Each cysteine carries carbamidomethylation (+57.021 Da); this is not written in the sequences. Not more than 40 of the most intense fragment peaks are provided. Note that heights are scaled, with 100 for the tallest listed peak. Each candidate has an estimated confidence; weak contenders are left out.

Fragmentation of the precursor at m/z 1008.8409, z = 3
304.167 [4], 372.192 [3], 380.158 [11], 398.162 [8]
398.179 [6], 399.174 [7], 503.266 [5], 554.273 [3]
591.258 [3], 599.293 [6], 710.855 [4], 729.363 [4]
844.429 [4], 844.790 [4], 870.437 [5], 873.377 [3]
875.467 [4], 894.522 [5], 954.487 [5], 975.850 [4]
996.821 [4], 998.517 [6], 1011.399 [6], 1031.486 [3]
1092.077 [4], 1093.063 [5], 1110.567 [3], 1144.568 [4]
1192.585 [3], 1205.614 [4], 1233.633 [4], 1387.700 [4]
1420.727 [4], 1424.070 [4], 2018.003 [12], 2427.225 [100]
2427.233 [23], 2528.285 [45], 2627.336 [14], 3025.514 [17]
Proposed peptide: YSFVTPFTSM[Oxidation]VVTKPQGEDSQVAHKPK (confidence 90%)
PTMs: oxidation on M10 | Explained intensity: 35% | Backbone bonds with an ion: 8 of 26 | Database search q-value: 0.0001 | Residues the ladder does not order: P6-F7, T8-K14, P15-D19, S20-K27
Explained peaks: [(380.158, "b3-H2O"), (398.179, "b3"), (710.855, "y13 2+"), (894.522, "y8"), (954.487, "y26 3+"), (1092.077, "y20 2+"), (1205.614, "y22-NH3 2+"), (1387.700, "y25 2+"), (1420.727, "y13"), (2427.233, "y22"), (2528.285, "y23"), (2627.336, "y24")]

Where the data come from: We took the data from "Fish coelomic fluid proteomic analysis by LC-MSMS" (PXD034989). The digestion used trypsin. MS/MS acquired on timsTOF Pro.